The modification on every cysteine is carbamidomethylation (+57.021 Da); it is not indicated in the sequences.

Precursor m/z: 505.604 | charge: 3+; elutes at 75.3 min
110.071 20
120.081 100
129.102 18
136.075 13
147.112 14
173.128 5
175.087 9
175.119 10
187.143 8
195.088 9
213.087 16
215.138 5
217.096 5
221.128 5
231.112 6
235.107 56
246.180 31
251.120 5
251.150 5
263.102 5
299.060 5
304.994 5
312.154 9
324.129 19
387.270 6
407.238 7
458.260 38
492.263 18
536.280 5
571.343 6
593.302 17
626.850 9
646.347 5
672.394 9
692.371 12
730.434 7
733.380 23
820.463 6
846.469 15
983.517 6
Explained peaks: y1 at 175.119, y3 at 387.270, y6 at 646.347, y7 at 733.380, y8 at 846.469, y9 at 983.517, y9^2+ at 492.263, y12^2+ at 626.850, b2 at 263.102, a2 at 235.107, int(HL) at 251.150, int(GLVH) at 407.238, imm H at 110.071, imm F at 120.081
Peptide matches:
1. DFGLVHLSSGDVLR 0.99
Modified residues: none
Matched intensity: 50%
Cleavages seen: 7 of 13
Neutral mass: 1513.790 Da
Order not shown by the fragments: D1-F2, G3-V5, S9-D11, V12-L13

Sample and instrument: Proteins were cut into peptides with trypsin. Fragmentation: HCD; instrument: Q Exactive HF-X.